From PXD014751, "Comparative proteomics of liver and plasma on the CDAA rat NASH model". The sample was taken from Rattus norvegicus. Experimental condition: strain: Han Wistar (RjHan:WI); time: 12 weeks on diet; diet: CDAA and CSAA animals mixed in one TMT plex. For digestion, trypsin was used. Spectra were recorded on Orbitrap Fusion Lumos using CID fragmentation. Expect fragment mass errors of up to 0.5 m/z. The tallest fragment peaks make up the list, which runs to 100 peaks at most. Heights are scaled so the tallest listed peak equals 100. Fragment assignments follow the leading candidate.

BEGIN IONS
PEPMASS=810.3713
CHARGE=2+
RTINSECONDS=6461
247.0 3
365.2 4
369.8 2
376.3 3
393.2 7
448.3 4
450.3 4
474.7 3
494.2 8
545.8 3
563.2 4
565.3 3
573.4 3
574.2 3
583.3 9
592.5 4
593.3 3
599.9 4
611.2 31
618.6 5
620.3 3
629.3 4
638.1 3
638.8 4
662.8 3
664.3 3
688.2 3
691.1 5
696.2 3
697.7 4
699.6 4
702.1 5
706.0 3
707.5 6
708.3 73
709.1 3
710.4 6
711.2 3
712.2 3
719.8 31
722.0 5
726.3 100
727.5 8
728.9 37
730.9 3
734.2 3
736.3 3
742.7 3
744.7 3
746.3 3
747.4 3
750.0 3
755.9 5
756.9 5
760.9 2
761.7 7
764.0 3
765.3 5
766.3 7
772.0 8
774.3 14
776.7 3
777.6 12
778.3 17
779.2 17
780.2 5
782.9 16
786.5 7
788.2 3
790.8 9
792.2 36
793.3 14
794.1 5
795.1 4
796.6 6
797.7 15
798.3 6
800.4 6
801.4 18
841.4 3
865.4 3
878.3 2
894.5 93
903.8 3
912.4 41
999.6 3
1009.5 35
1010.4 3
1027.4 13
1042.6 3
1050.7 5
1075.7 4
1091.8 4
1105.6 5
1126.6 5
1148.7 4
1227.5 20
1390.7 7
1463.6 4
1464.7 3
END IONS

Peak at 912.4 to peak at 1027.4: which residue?
Gap of 115.0 observed, consistent with residue mass 115.0 for aspartate (D).

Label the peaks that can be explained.
611.2 → y5+
726.3 → y6+
841.4 → y7+
912.4 → y8+
1027.4 → y9+
1227.5 → y11+
393.2 → b1+
494.2 → b2+
708.3 → b4+
779.2 → b5+
894.5 → b6+
1009.5 → b7+
583.3 → b8++
719.8 → b11++
365.2 → a1+
565.3 → a3+
801.4 → parent-H2O++
727.5 → y6+ isotope
780.2 → b5+ isotope

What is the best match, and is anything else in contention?
#1 (+229.16)-YTVDADDRSGEY (99%)

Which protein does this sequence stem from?
Basigin (Bsg, P26453), residues 190 to 201.

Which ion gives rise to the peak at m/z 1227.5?
m/z: 1227.5 | Ion: y11+ | Description: the last 11 residues (TVDADDRSGEY), charge 1+

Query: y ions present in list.
y5, y6, y7, y8, y9 and y11.